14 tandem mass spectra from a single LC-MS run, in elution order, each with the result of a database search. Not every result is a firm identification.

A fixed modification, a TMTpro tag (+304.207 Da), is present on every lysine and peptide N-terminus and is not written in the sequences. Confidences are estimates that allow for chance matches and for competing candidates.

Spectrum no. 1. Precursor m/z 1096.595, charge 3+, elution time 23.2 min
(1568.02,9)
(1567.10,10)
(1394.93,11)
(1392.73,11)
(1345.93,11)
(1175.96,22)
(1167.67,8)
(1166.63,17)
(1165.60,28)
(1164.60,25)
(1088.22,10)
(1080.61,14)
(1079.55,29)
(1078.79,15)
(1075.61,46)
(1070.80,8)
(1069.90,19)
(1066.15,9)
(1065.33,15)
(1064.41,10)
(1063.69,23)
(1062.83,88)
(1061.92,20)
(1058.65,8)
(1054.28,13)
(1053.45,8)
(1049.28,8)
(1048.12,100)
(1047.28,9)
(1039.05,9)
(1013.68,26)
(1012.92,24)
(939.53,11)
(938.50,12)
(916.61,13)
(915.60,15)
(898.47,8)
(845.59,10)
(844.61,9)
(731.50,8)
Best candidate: VLRPQVTAVAQQNQGEVPEPQDM(ox)K as its M+1 isotope (long shot, 30%) / VLRPQVTAVAQQN(deam)QGEVPEPQDM(ox)K (long shot, 5%) / VLRPQVTAVAQ(deam)QNQGEVPEPQDM(ox)K (long shot, 5%) / VLRPQVTAVAQQ(deam)NQGEVPEPQDM(ox)K (long shot, 5%)
Assigned peaks under the best match: b5+ 898.47 | y5+ 938.50 | b16++ 1012.92 | y7+ 1164.60 | y9+ 1392.73

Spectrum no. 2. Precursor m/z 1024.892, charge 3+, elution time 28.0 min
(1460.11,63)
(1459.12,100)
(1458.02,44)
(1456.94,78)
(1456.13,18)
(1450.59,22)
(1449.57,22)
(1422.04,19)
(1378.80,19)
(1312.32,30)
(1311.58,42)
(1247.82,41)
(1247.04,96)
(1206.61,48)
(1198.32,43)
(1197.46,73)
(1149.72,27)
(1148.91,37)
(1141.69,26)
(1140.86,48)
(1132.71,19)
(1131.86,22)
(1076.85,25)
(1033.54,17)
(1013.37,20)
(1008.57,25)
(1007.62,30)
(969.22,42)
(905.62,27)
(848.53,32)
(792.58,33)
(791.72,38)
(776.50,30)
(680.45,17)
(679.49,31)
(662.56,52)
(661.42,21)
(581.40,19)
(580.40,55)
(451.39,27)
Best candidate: QLDDKDEEIN(deam)QQSQLVEK (toss-up, 55%) / QLDDKDEEINQQ(deam)SQLVEK (long shot, 15%) / QLDDKDEEINQ(deam)QSQLVEK (long shot, 10%)
Assigned peaks under the best match: y1+ 451.39 | y2+ 580.40 | y2+ isotope 581.40 | b3+ 661.42 | b6++ 662.56 | y3+ 679.49 | y3+ isotope 680.45 | b4+ 776.50 | b8++ 791.72 | y4+ 792.58 | b10++ 905.62 | y6+ 1007.62 | y6+ isotope 1008.57 | b12++ 1033.54 | b13++ 1076.85 | y15++ 1206.61 | b16++ 1247.04 | b17++ 1311.58 | y9+ 1378.80

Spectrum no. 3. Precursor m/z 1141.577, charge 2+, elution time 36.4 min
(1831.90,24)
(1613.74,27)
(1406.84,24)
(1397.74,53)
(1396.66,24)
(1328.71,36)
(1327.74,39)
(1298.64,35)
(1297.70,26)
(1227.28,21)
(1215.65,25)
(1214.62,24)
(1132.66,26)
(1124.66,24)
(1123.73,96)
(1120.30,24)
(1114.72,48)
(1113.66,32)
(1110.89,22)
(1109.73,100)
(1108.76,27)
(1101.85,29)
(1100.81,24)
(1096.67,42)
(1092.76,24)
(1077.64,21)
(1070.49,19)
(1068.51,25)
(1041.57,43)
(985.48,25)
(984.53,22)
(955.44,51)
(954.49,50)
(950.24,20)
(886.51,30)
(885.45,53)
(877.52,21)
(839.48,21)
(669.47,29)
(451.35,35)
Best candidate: EQN(deam)YDLTEVSESMK (toss-up, 60%) / EQ(deam)NYDLTEVSESMK (long shot, 20%) / EQNYDLTEVSESMK as its M+1 isotope (long shot, 5%)
Assigned peaks under the best match: y1+ 451.35 | y3+ 669.47 | y5+ 885.45 | y5+ isotope 886.51 | b5+ 955.44 | y6+ 984.53 | b6+ 1068.51 | y7+ 1113.66 | prec-H2O++ 1132.66 | y8+ 1214.62 | b8+ 1298.64 | y9+ 1327.74 | y9+ isotope 1328.71 | b9+ 1397.74 | b11+ 1613.74 | b13+ 1831.90

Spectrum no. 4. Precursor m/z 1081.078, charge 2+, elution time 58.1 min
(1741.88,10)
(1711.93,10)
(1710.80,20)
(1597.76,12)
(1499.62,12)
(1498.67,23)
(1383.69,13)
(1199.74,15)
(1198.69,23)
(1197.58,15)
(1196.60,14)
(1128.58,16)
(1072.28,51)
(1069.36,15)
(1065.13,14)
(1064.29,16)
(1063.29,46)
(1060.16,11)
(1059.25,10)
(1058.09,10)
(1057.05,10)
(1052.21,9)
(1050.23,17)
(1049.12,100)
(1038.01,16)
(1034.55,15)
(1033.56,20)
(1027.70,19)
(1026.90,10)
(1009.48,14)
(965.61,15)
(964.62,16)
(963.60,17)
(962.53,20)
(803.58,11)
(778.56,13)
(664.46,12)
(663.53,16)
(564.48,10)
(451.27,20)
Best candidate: DTN(deam)NNVAYWDVLK (long shot, 25%) / DTNN(deam)NVAYWDVLK (long shot, 25%) / DTNNN(deam)VAYWDVLK (long shot, 15%)
Assigned peaks under the best match: y1+ 451.27 | y2+ or y6++ 564.48 | y3+ 663.53 | y4+ 778.56 | y5+ 964.62 | b7+ 1034.55 | prec-H2O++ 1072.28 | b8+ 1197.58 | y7+ 1198.69 | y7+ isotope 1199.74 | b9+ 1383.69 | b10+ 1498.67 | b10+ isotope 1499.62 | b11+ 1597.76 | b12+ 1710.80 | b12+ isotope 1711.93 | y12+ 1741.88

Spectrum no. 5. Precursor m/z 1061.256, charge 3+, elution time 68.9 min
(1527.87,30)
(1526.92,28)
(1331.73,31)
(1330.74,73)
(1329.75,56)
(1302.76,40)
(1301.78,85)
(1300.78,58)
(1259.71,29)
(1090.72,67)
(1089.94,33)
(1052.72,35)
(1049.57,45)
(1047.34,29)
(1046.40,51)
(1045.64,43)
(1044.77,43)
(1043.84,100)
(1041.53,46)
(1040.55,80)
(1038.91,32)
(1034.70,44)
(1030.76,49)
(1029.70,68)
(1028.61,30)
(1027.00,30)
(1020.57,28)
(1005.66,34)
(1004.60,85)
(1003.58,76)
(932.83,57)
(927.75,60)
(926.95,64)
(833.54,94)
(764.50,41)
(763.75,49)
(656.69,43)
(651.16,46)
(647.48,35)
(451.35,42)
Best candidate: no confident match

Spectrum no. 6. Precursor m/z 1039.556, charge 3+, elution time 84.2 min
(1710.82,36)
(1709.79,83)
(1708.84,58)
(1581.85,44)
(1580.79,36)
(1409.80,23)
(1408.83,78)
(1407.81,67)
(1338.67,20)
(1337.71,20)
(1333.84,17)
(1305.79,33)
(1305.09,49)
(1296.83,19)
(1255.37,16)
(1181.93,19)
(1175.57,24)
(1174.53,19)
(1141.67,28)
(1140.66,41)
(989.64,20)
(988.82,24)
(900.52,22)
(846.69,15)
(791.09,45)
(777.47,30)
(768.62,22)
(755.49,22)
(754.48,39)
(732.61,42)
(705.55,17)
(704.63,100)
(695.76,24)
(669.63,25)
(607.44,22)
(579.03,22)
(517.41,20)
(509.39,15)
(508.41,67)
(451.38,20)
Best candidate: YGGPPPDSVYSGVQPGIGTEVFVGK as its M+1 isotope (long shot, 30%) / YGGPPPDSVYSGVQ(deam)PGIGTEVFVGK (long shot, 20%)
Assigned peaks under the best match: y1+ 451.38 | y2+ 508.41 | y2+ isotope 509.39 | y3+ 607.44 | b10++ 669.63 | y11++ 704.63 | b12-H2O++ 732.61 | y4+ 754.48 | y4+ isotope 755.49 | y12++ 768.62 | b13++ 791.09 | y14++ 846.69 | b17++ 988.82 | y8+ 1140.66 | y8+ isotope 1141.67 | b9+ 1174.53 | b21++ 1181.93 | b22++ 1255.37 | b23++ 1305.09 | b10+ 1337.71 | b10+ isotope 1338.67 | y11+ 1407.81 | b13+ 1580.79 | b13+ isotope 1581.85 | b14+ 1708.84

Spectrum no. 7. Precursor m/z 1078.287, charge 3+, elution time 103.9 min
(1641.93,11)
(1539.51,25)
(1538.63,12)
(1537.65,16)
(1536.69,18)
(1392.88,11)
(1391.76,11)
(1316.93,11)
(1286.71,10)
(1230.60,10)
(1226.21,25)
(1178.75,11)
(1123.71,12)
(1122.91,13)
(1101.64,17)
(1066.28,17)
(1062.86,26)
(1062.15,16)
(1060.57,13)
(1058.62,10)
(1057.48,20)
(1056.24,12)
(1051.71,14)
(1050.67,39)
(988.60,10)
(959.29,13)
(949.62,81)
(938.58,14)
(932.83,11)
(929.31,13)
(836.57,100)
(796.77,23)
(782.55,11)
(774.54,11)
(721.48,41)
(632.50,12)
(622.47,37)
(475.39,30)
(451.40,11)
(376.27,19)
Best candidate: EQIVTIGNKPVETIGFDSIMK as its M+1 isotope (long shot, 20%) / EQIVTIGN(deam)KPVETIGFDSIMK (long shot, 20%)
Assigned peaks under the best match: y1+ 451.40 | b4+ 774.54 | y4+ 782.55 | b9++ 796.77 | b12++ 959.29 | b6+ 988.60 | b14++ 1066.28 | y7+ 1101.64 | y15++ 1122.91 | b19-H2O++ 1316.93

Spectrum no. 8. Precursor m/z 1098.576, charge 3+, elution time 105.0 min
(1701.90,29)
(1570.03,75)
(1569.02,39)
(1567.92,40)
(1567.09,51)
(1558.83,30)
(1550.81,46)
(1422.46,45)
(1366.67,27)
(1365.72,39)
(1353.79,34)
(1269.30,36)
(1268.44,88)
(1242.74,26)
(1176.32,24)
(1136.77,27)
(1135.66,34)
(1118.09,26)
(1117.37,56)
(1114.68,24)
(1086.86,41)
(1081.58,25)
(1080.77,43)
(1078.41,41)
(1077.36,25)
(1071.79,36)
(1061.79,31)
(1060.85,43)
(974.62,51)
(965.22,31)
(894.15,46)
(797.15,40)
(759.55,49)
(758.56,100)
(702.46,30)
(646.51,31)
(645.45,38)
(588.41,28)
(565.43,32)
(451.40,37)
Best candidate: GLLGLPEEETELDN(deam)LTEFNTAHNK (long shot, 20%) / GLLGLPEEETELDNLTEFNTAHNK as its M+1 isotope (long shot, 15%) / GLLGLPEEETELDNLTEFN(deam)TAHNK (long shot, 5%)
Assigned peaks under the best match: y1+ 451.40 | y2+ 565.43 | b3+ 588.41 | b4+ 645.45 | y3+ 702.46 | b5+ 758.56 | b5+ isotope 759.55 | b15++ 965.22 | y7+ 1135.66 | y7+ isotope 1136.77 | b9+ 1242.74 | y19++ 1268.44 | y21++ 1353.79 | y9+ 1365.72 | y9+ isotope 1366.67 | b23++ 1422.46

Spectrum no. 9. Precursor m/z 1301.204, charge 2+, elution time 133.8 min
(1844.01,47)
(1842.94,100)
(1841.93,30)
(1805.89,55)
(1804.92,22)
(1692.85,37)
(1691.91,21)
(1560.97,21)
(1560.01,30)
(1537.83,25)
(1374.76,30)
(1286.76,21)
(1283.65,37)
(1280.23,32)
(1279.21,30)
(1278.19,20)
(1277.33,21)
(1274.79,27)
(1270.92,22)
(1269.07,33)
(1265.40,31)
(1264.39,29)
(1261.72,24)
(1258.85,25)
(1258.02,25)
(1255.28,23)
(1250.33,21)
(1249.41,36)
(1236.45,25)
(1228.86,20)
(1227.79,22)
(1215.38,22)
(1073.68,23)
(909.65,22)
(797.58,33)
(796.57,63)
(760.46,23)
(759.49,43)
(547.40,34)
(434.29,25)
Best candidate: ELPDGTFYSTLYLPINSPLR as its M+1 isotope (likely, 75%) / ELPDGTFYSTLYLPIN(deam)SPLR (long shot, 15%)
Assigned peaks under the best match: b1+ 434.29 | b2+ 547.40 | b4+ 759.49 | b4+ isotope 760.46 | y7+ 796.57 | y7+ isotope 797.58 | y8+ 909.65 | b8+ 1227.79 | b8+ isotope 1228.86 | y11+ 1286.76 | b12+ 1691.91 | b13+ 1804.92 | y16+ 1841.93

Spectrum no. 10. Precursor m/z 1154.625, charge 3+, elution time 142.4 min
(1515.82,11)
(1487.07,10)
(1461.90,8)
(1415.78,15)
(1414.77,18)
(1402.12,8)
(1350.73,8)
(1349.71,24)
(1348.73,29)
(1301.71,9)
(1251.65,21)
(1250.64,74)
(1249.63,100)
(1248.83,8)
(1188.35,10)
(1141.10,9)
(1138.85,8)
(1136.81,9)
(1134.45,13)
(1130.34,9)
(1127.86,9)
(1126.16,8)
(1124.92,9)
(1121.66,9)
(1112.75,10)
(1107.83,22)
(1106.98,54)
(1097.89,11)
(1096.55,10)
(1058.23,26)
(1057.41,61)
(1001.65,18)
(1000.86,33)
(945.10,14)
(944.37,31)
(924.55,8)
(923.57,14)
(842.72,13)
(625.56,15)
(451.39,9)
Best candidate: NIQVDEANLLTWQGLIVPDNPPYDK as its M+1 isotope (toss-up, 60%) / NIQVDEANLLTWQ(deam)GLIVPDNPPYDK (long shot, 25%)
Assigned peaks under the best match: y1+ 451.39 | y8++ 625.56 | b12-H2O++ 842.72 | y5+ 923.57 | y5+ isotope 924.55 | b14++ 944.37 | b15++ 1000.86 | b16++ 1057.41 | b17-H2O++ 1097.89 | b17++ 1106.98 | y8+ 1249.63 | y8+ isotope 1250.64 | b9+ 1301.71 | y9+ 1348.73 | y9+ isotope 1349.71 | b10+ 1414.77 | b10+ isotope 1415.78 | y10+ 1461.90 | b11+ 1515.82

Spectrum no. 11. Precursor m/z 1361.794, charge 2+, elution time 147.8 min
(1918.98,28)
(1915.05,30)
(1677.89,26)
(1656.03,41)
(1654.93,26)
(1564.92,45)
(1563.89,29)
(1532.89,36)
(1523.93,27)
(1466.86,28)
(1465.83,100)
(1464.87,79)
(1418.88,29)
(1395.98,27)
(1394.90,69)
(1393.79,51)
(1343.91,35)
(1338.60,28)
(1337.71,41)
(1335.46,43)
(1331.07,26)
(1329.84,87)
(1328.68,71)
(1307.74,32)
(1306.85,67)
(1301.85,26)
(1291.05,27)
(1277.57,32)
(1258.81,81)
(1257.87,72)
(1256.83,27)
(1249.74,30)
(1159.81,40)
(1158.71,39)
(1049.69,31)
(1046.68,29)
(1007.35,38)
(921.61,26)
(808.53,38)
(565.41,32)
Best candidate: IFPAALQ(deam)LVASGTVQLGENGK (toss-up, 55%) / IFPAALQLVASGTVQLGENGK as its M+1 isotope (long shot, 35%)
Assigned peaks under the best match: b2+ 565.41 | y5+ 808.53 | y6+ 921.61 | b7+ 1046.68 | y7+ 1049.69 | b8+ 1159.81 | y9+ 1249.74 | b9+ 1258.81 | a10+ 1301.85 | y10+ 1306.85 | y10+ isotope 1307.74 | b10+ 1329.84 | y11+ 1393.79 | y12+ 1464.87 | y13+ 1563.89 | b14-H2O+ 1656.03 | b16+ 1915.05 | y16+ 1918.98

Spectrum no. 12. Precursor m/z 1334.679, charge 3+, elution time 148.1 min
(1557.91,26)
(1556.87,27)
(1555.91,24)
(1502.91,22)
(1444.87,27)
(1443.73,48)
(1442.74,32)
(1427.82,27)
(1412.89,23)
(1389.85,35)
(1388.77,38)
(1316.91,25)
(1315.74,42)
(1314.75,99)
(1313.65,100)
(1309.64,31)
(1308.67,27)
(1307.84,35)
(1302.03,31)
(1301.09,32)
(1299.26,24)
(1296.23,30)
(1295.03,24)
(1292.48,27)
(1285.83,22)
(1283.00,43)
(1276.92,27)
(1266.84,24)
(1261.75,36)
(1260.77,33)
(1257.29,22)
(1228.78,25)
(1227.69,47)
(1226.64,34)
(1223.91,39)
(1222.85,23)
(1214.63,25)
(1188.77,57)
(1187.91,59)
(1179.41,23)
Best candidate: TLQELEELQNDSEAIDQLALESPEVQDLQLER as its M+2 isotope (toss-up, 40%) / TLQELEELQN(deam)DSEAIDQLALESPEVQDLQLER as its M+1 isotope (long shot, 5%)
Assigned peaks under the best match: b18++ 1187.91 | y10+ 1226.64 | b8+ 1260.77 | y11+ 1313.65 | y11+ isotope 1314.75 | b9+ 1388.77 | b9+ isotope 1389.85 | y12+ 1442.74 | b10+ 1502.91 | y13+ 1555.91

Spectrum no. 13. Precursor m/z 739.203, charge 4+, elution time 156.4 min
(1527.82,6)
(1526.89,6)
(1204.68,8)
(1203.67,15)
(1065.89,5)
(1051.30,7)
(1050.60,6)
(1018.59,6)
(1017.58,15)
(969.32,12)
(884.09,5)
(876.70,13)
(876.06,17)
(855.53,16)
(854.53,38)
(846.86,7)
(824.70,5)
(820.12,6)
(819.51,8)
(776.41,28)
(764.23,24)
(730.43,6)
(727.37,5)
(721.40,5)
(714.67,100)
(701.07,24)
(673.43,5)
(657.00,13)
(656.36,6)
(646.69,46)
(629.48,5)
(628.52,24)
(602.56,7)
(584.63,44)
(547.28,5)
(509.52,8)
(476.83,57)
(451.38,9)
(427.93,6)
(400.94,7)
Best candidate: PLLPVGNKPLIWYPLNLLER (very likely, 90%)
Formula: C130[13C]14H231N29[15N]4O32
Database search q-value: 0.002
Assigned peaks: y7++ 427.93 | y8++ 509.52 | y9++ 602.56 | b3+ 628.52 | b3+ isotope 629.48 | b8++ 714.67 | y12++ 764.23 | y17+++ 776.41 | b10++ 819.51 | b5+ 824.70 | y7+ 854.53 | y7+ isotope 855.53 | b11++ 876.06 | b12++ 969.32 | y8+ 1017.58 | y8+ isotope 1018.59 | b13++ 1050.60 | y15++ 1065.89 | y9+ 1203.67 | y9+ isotope 1204.68 | y12+ 1526.89 | y12+ isotope 1527.82

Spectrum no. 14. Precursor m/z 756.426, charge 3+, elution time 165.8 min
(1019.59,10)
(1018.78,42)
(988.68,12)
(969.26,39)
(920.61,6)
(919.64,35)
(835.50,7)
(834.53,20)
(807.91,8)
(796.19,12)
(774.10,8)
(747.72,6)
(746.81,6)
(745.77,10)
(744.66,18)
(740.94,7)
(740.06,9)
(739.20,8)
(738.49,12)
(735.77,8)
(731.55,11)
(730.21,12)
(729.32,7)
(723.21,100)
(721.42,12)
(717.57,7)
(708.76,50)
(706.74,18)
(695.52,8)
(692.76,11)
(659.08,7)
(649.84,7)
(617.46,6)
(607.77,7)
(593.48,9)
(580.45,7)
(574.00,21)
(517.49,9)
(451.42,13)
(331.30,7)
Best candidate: PLLM(ox)EEISTVLQYVVGR (very likely, 90%)
Formula: C96[13C]7H172N22[15N]2O30S
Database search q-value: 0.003
Assigned peaks: y3+ 331.30 | b7++ 574.00 | y5+ 593.48 | b8++ 617.46 | b9-H2O++ 659.08 | b10-H2O++ 708.76 | b10++ 717.57 | y6+ 721.42 | b11++ 774.10 | y7+ 834.53 | y7+ isotope 835.50 | b13++ 919.64 | b14++ 969.26 | b15++ 1018.78

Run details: The biological source of the sample is Homo sapiens. Sample conditions: strain: HEK293T; material: cultured cells; extract: AHA-labelled newly synthesized proteins, streptavidin enrichment. Proteins were subjected to digestion with trypsin. Mass spectrometer: Orbitrap Fusion Lumos. Fragmentation method: CID. Low-resolution MS/MS; allow 0.5 m/z on fragment masses.